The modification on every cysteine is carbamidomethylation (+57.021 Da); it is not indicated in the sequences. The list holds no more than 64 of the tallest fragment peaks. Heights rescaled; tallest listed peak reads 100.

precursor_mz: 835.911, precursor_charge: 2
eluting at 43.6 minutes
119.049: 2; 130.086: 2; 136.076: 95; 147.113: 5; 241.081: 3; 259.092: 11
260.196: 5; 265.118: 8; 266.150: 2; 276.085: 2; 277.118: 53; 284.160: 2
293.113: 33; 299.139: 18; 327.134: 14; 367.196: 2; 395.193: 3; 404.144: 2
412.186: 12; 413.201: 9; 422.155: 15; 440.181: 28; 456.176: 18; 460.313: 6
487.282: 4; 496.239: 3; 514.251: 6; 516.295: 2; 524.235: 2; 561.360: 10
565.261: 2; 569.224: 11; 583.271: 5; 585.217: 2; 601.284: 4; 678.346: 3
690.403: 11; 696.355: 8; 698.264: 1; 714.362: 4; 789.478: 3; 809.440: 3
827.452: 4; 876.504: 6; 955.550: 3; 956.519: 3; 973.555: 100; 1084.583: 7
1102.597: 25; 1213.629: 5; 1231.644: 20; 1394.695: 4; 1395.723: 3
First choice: (carb)-AYYQEPSVETSIIK, 0.90
Cleavages seen: 9 of 13 | Protein match: Calpain-13 (CAPN13, Q6MZZ7) | Position in protein: 2-15 | Protein's organism: Homo sapiens | Residues the ladder does not order: A1-Q4, S11-I12
Peak identities:
119.049: 2 ?; 130.086: 2 y1-NH3; 136.076: 95 Imm-Y; 147.113: 5 y1; 241.081: 3 ?; 259.092: 11 ?
260.196: 5 y2; 265.118: 8 ?; 266.150: 2 int(PSV-H2O); 276.085: 2 ?; 277.118: 53 ?; 284.160: 2 int(PSV)
293.113: 33 ?; 299.139: 18 int(YY-CO); 327.134: 14 int(YY); 367.196: 2 ?; 395.193: 3 ?; 404.144: 2 ?
412.186: 12 ?; 413.201: 9 int(EPSV); 422.155: 15 ?; 440.181: 28 ?; 456.176: 18 ?; 460.313: 6 y4
487.282: 4 y9^2; 496.239: 3 ?; 514.251: 6 int(PSVET); 516.295: 2 ?; 524.235: 2 ?; 561.360: 10 y5
565.261: 2 ?; 569.224: 11 ?; 583.271: 5 ?; 585.217: 2 ?; 601.284: 4 int(PSVETS); 678.346: 3 ?
690.403: 11 y6; 696.355: 8 ?; 698.264: 1 ?; 714.362: 4 ?; 789.478: 3 y7; 809.440: 3 ?
827.452: 4 ?; 876.504: 6 y8; 955.550: 3 y9-H2O; 956.519: 3 ?; 973.555: 100 y9; 1084.583: 7 y10-H2O
1102.597: 25 y10; 1213.629: 5 y11-NH3; 1231.644: 20 ?; 1394.695: 4 ?; 1395.723: 3 ?

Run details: Sample organism: Homo sapiens. The proteins underwent trypsin digestion. The data were collected using HCD fragmentation.